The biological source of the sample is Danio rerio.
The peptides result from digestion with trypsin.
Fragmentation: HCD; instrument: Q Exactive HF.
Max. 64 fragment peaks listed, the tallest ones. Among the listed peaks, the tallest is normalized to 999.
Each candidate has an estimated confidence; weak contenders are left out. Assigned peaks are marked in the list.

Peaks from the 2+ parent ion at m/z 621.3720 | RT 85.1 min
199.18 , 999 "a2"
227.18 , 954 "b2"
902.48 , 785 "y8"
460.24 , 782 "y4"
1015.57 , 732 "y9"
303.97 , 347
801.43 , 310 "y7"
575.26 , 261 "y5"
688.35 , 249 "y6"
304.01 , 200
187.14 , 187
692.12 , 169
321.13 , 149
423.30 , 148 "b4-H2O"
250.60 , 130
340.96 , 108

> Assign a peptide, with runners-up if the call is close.
ILITLIDPSEK (99%)

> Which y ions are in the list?
y4, y5, y6, y7, y8 and y9.

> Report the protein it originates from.
NADH-cytochrome b5 reductase (cyb5r1, Q7ZVF8), residues 35 to 45.